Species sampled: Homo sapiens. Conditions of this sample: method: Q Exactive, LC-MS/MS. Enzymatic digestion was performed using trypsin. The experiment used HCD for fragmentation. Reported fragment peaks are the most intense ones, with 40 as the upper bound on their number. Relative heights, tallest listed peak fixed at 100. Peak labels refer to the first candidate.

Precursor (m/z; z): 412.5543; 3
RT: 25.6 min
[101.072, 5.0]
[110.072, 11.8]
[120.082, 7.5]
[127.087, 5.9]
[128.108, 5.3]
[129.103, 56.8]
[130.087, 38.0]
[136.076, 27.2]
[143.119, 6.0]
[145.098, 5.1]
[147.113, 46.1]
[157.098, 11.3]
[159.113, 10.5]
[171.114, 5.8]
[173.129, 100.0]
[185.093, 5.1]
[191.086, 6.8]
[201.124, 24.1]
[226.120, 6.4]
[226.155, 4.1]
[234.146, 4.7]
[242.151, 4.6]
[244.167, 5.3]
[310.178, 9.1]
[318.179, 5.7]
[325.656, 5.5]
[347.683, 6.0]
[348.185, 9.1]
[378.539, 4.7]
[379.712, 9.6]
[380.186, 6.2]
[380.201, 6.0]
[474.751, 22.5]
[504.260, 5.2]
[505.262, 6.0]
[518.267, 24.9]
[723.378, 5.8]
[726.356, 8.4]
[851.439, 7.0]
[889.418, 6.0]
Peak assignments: 147.11 -> y1 +K, 310.18 -> y2 +Y, 723.38 -> y6, 851.44 -> y7 +Q, 474.75 -> y8 2+ +P, 518.27 -> y9 2+ +S, 201.12 -> b2 +SL, 129.10 -> y1-H2O, 130.09 -> y1-NH3, 173.13 -> a2, 157.10 -> internal-SP-CO, 185.09 -> internal-SP, 226.12 -> internal-PQ, 101.07 -> Imm-Q, 136.08 -> Imm-Y
Peptide call: SLSPQDRAAYK (prob. 0.99)
Calculated monoisotopic mass: 1234.6306 Da | Mass error: +8.5 ppm | Explained intensity: 71% | Bonds covered: 6 of 10 | Taxon: Homo sapiens